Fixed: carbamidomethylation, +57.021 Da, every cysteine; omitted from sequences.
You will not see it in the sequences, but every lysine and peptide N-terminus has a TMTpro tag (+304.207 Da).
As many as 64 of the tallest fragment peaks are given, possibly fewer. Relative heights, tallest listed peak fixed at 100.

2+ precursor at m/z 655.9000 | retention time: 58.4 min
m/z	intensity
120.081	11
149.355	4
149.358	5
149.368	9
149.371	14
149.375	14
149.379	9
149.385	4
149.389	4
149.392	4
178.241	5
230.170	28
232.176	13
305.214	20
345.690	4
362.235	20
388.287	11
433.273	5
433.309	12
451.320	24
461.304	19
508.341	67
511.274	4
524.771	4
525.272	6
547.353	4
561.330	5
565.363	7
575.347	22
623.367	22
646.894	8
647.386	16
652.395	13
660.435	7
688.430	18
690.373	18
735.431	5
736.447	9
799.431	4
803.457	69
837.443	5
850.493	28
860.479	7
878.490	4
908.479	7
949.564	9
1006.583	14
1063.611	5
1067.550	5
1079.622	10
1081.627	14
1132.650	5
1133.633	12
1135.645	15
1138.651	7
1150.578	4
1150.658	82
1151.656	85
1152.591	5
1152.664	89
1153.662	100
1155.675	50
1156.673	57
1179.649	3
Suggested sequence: GVNLDGK
P(correct): 99%
Alternative assignments: n/a
Calculated mass: 1309.7851 Da
Matched intensity: 32%
Bonds covered: 6 of 6
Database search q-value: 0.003
Organism: Homo sapiens
Precursor neutral mass: 1309.785 Da
Termini: one end was not made by the enzyme
Residues the ladder does not order: none
Annotation: 451.320 = y1 | 508.341 = y2 | 623.367 = y3 | 736.447 = y4 | 850.493 = y5 | 949.564 = y6 | 362.235 = b1 | 461.304 = b2 | 575.347 = b3 | 688.430 = b4 | 803.457 = b5 | 860.479 = b6 | 433.309 = a2 | 547.353 = a3 | 660.435 = a4 | 646.894 = parent-H2O^2 | 647.386 = parent-NH3^2 | 305.214 = tag ion

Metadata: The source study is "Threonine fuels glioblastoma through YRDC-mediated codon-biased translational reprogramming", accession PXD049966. The sample analysed here came from Homo sapiens. Protease: trypsin. The measurements used Orbitrap Fusion Lumos as the mass spectrometer and HCD for fragmentation.